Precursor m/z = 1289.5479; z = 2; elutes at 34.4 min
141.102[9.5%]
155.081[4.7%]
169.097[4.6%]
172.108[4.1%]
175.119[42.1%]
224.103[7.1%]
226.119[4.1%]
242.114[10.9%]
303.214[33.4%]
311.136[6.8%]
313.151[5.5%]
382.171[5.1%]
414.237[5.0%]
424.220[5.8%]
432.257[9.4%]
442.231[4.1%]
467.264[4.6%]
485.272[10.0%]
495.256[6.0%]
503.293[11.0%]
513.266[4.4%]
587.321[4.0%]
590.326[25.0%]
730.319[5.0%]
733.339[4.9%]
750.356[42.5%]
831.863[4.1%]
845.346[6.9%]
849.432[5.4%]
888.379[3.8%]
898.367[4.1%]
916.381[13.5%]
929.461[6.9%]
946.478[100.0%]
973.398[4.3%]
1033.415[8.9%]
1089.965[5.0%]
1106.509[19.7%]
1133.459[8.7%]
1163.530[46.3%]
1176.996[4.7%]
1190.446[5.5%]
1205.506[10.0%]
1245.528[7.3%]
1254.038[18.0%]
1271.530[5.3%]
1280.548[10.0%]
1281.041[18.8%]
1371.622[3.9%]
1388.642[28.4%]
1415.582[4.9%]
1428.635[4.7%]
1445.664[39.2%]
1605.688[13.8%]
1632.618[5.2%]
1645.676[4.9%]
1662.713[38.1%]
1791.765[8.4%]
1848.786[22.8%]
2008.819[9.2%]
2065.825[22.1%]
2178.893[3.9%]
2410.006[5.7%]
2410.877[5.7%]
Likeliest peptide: APGSSLGC[Carbamidomethyl]GEGC[Carbamidomethyl]GPQGC[Carbamidomethyl]PVC[Carbamidomethyl]SAEKR
How sure: 99%
Competing matches: n/a
Formula: C100H164N34O38S4
Calculated mass: 2577.0829 Da
Share of listed intensity explained: 91%
Backbone bonds with an ion: 23 of 24
Protein: Mucin-2 (Fcgbpl1, E9PVG8)
Position in protein: 2193-2217
Measured neutral mass: 2577.081 Da
Order not shown by the fragments: P14-Q15
Fragment assignments:
175.119  y1
303.214  y2
432.257  y3
503.293  y4
590.326  y5
750.356  y6
849.432  y7
946.478  y8
1106.509  y9
1163.530  y10
1388.642  y12
1445.664  y13
1605.688  y14
1662.713  y15
831.863  y15²⁺
1791.765  y16
1848.786  y17
2008.819  y18
2065.825  y19
1033.415  y19²⁺
1089.965  y20²⁺
1176.996  y22²⁺
2410.006  y23
1205.506  y23²⁺
1254.038  y24²⁺
169.097  b2
226.119  b3
313.151  b4
513.266  b6
730.319  b8
916.381  b10
973.398  b11
1190.446  b13
1415.582  b15
1632.618  b17
929.461  y8-NH3
1371.622  y12-NH3
1428.635  y13-NH3
1645.676  y15-NH3
1245.528  y24-NH3²⁺
382.171  b5-H2O
495.256  b6-H2O
898.367  b10-H2O
141.102  a2
485.272  a6
1280.548  p-H2O²⁺
1281.041  p-NH3²⁺
155.081  int(PG)
224.103  int(PGS-H2O)
242.114  int(PGS)
442.231  int(PGSSL)

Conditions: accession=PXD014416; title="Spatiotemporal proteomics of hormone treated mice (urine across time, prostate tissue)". Material from Mus musculus was analysed. Experimental condition: material: prostate; treatment: untreated; time: 8 weeks. For digestion, trypsin was used. Run on Q Exactive, fragmented with HCD.